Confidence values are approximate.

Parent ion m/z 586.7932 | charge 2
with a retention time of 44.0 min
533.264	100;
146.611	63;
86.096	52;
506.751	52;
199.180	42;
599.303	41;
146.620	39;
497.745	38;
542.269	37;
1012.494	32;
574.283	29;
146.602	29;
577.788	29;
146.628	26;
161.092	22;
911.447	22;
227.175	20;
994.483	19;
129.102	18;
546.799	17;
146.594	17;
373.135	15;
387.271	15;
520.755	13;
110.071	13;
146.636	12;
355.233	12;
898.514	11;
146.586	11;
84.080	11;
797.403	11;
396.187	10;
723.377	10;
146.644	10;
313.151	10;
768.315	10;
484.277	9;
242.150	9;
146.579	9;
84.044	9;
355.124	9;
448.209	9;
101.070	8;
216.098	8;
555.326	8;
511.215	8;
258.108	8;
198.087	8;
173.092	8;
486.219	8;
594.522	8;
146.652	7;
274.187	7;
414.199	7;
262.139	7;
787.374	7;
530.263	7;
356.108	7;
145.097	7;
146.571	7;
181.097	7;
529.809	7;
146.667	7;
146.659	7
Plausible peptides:
1) ILQEDPTNTAA - 0.99
Mods: none | Chemical formula: C49H81N13O20 | Mass error: -0.2 ppm | Explained intensity: 37% | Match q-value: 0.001 | Protein match: ER membrane protein complex subunit 2 (EMC2, Q15006) | Location: 113-123 | Taxon: Homo sapiens | Order not fixed by the main ion series: P6-T7
Peak annotations: immonium E-H2O (84.044); immonium L/I (86.096); immonium Q (101.070); y2 (161.092); a2 (199.180); b2 (227.175); y3 (262.139); int PTN (313.151); int QED-H2O (355.124); b3 (355.233); int QED (373.135); int PTNT (414.199); b4 (484.277); int LQED (486.219); y6 (574.283); p-H2O^2 (577.788); b5 (599.303); b7 (797.403); b8 (911.447); b9-H2O (994.483); b9 (1012.494)

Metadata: Organism: Homo sapiens. Conditions of this sample: run type: fraction series; strain: SK-N-MC expressing HLA-A*02:01; material: cells; health: Ewing sarcoma; treatment: interferon gamma; dose: 100 IU/mL; time: 24 h; extract: HLA class I peptides (bb7.2 immunoprecipitation); fraction: 10. Protease: none. The mass spectrometer used was Orbitrap Fusion, with HCD as the fragmentation method.